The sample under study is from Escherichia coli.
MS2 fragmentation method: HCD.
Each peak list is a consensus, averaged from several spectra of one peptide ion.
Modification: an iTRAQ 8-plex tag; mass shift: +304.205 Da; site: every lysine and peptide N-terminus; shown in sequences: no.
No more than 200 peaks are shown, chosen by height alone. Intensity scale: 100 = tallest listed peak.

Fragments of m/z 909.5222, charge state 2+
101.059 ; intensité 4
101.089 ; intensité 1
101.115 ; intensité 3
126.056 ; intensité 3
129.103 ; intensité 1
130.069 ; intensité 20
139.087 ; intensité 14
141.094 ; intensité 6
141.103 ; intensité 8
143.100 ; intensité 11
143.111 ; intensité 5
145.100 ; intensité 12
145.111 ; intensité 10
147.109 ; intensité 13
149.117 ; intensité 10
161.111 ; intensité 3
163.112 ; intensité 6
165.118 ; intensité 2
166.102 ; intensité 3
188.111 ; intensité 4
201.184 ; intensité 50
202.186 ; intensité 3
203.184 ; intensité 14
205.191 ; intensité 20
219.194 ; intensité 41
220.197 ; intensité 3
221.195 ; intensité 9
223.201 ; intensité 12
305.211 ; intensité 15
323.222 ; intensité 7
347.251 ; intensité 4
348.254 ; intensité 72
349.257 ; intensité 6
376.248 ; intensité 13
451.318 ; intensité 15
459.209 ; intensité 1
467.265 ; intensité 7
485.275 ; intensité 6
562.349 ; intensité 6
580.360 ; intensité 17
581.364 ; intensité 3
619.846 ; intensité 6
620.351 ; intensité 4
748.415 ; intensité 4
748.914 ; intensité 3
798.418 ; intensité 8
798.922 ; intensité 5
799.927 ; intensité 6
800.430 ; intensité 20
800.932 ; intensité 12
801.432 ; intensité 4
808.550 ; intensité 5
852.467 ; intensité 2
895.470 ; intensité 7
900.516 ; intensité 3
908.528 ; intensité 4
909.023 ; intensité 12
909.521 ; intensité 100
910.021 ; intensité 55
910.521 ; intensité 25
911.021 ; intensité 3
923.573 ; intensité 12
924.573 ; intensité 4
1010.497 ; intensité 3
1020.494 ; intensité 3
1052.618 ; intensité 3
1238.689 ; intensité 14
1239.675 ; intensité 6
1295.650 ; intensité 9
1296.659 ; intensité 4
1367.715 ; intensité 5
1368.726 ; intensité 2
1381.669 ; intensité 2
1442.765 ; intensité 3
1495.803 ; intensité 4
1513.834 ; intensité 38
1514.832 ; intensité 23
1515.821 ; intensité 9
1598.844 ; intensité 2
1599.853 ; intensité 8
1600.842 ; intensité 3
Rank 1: AKDEADEK, 99%
Modified residues: only the fixed ones
Backbone bonds with an ion: 6 of 7
Source protein: Small ribosomal subunit protein bS1 (rpsA, P0AG67)
Taxon: Escherichia coli
Order not shown by the fragments: A5-D6
Matched peaks: 305.211 is cleaved tag | 348.254 is a1 | 349.257 is a1 iso1 | 376.248 is b1 | 451.318 is y1 | 562.349 is y2-H2O | 580.360 is y2 | 581.364 is y2 iso1 | 619.846 is b6 2+ | 620.351 is b6 2+ iso1 | 748.415 is y4-H2O | 808.550 is b2 | 895.470 is y5 | 900.516 is precursor-H2O 2+ | 909.521 is precursor 2+ | 910.021 is precursor 2+ iso1 | 910.521 is precursor 2+ iso2 | 911.021 is precursor 2+ iso3 | 923.573 is b3 | 924.573 is b3 iso1 | 1010.497 is y6 | 1052.618 is b4 | 1238.689 is b6 | 1239.675 is b6 iso1 | 1367.715 is b7 | 1368.726 is b7 iso1 | 1442.765 is y7